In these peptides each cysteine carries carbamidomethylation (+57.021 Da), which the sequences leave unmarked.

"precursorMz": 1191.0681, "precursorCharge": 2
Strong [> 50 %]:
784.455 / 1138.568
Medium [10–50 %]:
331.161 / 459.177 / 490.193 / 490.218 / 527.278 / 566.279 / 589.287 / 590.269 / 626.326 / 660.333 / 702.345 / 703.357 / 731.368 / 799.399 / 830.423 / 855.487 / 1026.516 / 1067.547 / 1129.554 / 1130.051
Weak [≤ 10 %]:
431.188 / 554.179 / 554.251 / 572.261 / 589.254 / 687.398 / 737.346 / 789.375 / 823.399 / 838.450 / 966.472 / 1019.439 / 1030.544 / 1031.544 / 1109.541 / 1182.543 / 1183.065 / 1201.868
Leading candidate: SAAEMVLSDDNFASIVAAVEEGR
Confidence in the match: very strong
Mods: none
Elemental formula: C100H161N27O38S
Calculated monoisotopic mass: 2380.1217 Da
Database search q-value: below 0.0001
Protein: Sarcoplasmic/endoplasmic reticulum calcium ATPase 3 (ATP2A3, Q93084)
Location: 729-751
Species: Homo sapiens
Stretches of unproven order: S1-M5, N11-A13, S14-I15, E20-R23
Fragment assignments: 490.193 (b5) | 490.218 (y4) | 572.261 (y5-NH3) | 589.254 (b6) | 589.287 (y5) | 660.333 (y6) | 702.345 (b7) | 731.368 (y7) | 789.375 (b8) | 830.423 (y8) | 1019.439 (b10) | 1030.544 (y10) | 1031.544 (y10 M+1) | 1138.568 (y22-H2O^2) | 1182.543 (prec-NH3^2)

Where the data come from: Sampled organism(s): Homo sapiens. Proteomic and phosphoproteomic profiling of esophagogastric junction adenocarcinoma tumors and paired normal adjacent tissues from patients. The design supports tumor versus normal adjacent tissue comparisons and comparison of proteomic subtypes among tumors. Conditions of this sample: material: esophagogastric junction tissue. Proteolytic enzyme: trypsin. For these measurements the instrument was autoflex.